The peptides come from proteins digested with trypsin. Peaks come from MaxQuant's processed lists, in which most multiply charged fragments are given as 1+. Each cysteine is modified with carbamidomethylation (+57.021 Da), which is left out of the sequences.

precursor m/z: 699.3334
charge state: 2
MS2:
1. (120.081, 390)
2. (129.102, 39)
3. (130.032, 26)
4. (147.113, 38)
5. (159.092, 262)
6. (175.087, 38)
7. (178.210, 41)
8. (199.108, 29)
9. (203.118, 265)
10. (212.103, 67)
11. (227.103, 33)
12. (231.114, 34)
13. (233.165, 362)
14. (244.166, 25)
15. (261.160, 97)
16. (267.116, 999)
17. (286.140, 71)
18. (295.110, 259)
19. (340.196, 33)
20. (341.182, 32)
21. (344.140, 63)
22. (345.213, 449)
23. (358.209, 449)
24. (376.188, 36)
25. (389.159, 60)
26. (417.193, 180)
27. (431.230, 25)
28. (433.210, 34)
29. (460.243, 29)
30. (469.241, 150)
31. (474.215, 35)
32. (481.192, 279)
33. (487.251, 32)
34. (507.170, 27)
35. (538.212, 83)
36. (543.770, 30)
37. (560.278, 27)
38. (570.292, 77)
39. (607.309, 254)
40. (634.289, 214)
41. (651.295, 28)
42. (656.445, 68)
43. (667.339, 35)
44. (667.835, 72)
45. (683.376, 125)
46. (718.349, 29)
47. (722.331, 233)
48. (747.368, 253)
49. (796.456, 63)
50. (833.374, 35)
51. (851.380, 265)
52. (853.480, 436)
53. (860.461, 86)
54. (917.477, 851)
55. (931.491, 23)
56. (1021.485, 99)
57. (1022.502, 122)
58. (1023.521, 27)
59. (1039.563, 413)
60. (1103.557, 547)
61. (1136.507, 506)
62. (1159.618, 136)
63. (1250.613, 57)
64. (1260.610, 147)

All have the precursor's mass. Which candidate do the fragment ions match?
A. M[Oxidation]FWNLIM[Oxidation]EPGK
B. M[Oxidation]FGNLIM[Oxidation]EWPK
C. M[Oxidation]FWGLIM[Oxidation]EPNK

Answer: C
b and y ions matched in the spectrum: 6 for A, 5 for B and 14 for C.

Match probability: 99%
Assigned peaks:
m/z 147.11: y1
m/z 261.16: y2
m/z 358.21: y3
m/z 487.25: y4
m/z 634.29: y5
m/z 747.37: y6
m/z 860.46: y7
m/z 917.48: y8
m/z 1103.56: y9
m/z 1250.61: y10
m/z 295.11: b2
m/z 481.19: b3
m/z 538.21: b4
m/z 651.30: b5
m/z 129.10: y1-H2O
m/z 340.20: y3-H2O
m/z 341.18: y3-NH3
m/z 469.24: y4-H2O
m/z 570.29: y5-CH4SO
m/z 683.38: y6-CH4SO
m/z 796.46: y7-CH4SO
m/z 853.48: y8-CH4SO
m/z 1039.56: y9-CH4SO
m/z 543.77: y9-NH3²⁺
m/z 231.11: b2-CH4SO
m/z 417.19: b3-CH4SO
m/z 474.22: b4-CH4SO
m/z 267.12: a2
m/z 667.34: parent-CH4SO²⁺
m/z 199.11: int EP-CO
m/z 212.10: int PN
m/z 227.10: int EP
m/z 431.23: int GLIM[Oxidation]
m/z 120.08: imm(F)
m/z 159.09: imm(W)